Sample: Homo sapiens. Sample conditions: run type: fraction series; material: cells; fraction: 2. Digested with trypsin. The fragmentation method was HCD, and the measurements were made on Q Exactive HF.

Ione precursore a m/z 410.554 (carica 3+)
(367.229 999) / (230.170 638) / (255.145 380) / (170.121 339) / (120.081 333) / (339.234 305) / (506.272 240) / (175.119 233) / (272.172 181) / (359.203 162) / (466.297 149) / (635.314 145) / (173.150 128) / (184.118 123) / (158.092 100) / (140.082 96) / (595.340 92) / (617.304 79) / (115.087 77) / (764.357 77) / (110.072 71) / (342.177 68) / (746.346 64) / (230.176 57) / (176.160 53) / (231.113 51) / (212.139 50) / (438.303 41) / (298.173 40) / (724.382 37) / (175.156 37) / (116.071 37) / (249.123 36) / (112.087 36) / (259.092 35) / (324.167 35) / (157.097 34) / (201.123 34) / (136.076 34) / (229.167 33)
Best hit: [+229.1629]-HVEEFSPR
How sure: 0.99
Mods: a TMT 6/10/11-plex tag on the N-terminus | Bonds covered: 7 of 7 | Protein's organism: Homo sapiens | Residues the ladder does not order: none
Fragment assignments:
(367.229 999) (b1+) / (230.170 638) (intact tag) / (255.145 380) (y2-NH3+) / (170.121 339) (?) / (120.081 333) (Imm-F) / (339.234 305) (a1+) / (506.272 240) (y4+) / (175.119 233) (y1+) / (272.172 181) (y2+) / (359.203 162) (y3+) / (466.297 149) (b2+) / (635.314 145) (y5+) / (173.150 128) (?) / (184.118 123) (b1++) / (158.092 100) (y1-NH3+) / (140.082 96) (?) / (595.340 92) (b3+) / (617.304 79) (y5-H2O+) / (115.087 77) (?) / (764.357 77) (y6+) / (110.072 71) (Imm-H) / (342.177 68) (y3-NH3+) / (746.346 64) (y6-H2O+) / (230.176 57) (?) / (176.160 53) (?) / (231.113 51) (?) / (212.139 50) (?) / (438.303 41) (a2+) / (298.173 40) (b3++) / (724.382 37) (b4+) / (175.156 37) (?) / (116.071 37) (?) / (249.123 36) (?) / (112.087 36) (Imm-R-NH3) / (259.092 35) (internal EE) / (324.167 35) (?) / (157.097 34) (?) / (201.123 34) (?) / (136.076 34) (?) / (229.167 33) (?)